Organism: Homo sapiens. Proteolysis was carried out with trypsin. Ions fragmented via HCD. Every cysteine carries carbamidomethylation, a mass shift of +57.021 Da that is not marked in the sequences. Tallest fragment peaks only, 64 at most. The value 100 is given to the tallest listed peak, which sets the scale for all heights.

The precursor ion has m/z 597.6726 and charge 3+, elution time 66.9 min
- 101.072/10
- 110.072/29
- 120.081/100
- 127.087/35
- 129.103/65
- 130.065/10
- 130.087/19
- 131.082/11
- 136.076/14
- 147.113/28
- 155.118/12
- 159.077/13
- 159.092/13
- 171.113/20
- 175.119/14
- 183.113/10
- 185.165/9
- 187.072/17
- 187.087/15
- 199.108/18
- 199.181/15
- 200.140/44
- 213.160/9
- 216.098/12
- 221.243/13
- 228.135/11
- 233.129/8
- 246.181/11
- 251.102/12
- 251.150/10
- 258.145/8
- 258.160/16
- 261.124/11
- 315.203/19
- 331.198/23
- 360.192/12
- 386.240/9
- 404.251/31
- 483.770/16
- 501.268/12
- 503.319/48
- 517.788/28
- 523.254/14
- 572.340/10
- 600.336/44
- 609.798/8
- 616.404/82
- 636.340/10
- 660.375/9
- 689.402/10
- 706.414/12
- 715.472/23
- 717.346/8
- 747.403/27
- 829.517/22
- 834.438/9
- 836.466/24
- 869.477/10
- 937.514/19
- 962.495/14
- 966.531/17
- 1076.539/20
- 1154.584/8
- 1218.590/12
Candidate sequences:
- KLGSDVFSQNVIVGTVK [confident]
Mods: none; Elemental formula: C80H135N21O25; Calculated mass: 1789.9938 Da; Precursor mass error: +1.2 ppm; Share of listed intensity explained: 54%; Cleavages seen: 12 of 16; From protein: Calcium-independent phospholipase A2-gamma (PNPLA8, Q9NP80); Protein's organism: Homo sapiens; Neutral mass: 1789.996 Da
Assignments: y1 (147.113) | y2 (246.181) | y4 (404.251) | y5 (503.319) | y6 (616.404) | y7 (715.472) | y8 (829.517) | b4 (386.240) | b5 (501.268) | b6 (600.336) | b7 (747.403) | b8 (834.438) | b9 (962.495) | b10 (1076.539) | y1-H2O (129.103) | y1-NH3 (130.087) | b12-NH3²⁺ (636.340) | a6 (572.340) | internal GT-CO (131.082) | internal GT (159.077) | internal LG (171.113) | internal VI-CO (185.165) | internal VI (213.160) | internal SQ (216.098) | internal LGS (258.145) | imm(Q) (101.072) | imm(F) (120.081)